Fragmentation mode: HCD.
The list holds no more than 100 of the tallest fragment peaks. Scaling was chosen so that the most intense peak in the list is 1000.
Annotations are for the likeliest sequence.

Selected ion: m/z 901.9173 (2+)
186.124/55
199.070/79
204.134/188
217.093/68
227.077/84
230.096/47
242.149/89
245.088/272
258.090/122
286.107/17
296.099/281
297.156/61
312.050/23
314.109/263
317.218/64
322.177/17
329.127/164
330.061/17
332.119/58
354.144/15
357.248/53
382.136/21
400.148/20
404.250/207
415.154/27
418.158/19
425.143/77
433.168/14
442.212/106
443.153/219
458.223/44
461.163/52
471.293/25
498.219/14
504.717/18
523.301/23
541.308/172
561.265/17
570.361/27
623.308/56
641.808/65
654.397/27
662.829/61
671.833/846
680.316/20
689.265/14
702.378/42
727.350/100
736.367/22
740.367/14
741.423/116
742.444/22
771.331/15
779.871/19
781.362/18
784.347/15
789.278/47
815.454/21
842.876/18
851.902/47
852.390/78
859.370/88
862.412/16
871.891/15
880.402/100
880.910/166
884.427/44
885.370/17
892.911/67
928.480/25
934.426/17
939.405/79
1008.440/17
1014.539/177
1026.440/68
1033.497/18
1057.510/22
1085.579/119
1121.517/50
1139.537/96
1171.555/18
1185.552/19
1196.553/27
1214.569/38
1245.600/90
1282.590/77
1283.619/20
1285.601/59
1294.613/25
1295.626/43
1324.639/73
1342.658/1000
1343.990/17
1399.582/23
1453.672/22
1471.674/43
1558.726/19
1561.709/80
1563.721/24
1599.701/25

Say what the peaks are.
204.134	y2+
317.218	y3+
404.250	y4+
541.308	y5+
654.397	y6+
741.423	y7+
1014.539	y9+
1085.579	y10+
1245.600	y11+
623.308	y11++
1342.658	y12+
671.833	y12++
1558.726	y14+
779.871	y14++
851.902	y16++
245.088	b3+
332.119	b4+
461.163	b5+
789.278	b8+
1399.582	b13+
1599.701	b15+
186.124	y2-H2O+
523.301	y5-H2O+
884.427	y8-NH3+
1324.639	y12-H2O+
662.829	y12-H2O++
1453.672	y13-H2O+
727.350	y13-H2O++
227.077	b3-H2O+
314.109	b4-H2O+
443.153	b5-H2O+
217.093	a3+
433.168	a5+
892.911	p-H2O++
230.096	int. PC(cam)-CO
258.090	int. PC(cam)
329.127	int. PC(cam)A
442.212	int. PC(cam)AL

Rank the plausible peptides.
(carb)-GGSSEPC(cam)ALC(cam)SLHSIGK
Confidence: 0.99
Further peaks fit a co-eluting peptide: IQFENNEDQDVNPLK (2+), giving b2+ 242.149, y3+ 357.248, y4+ 471.293, y5+ 570.361, y9+ 1057.510, y10+ 1171.555, y11+ 1285.601, y13+ 1561.709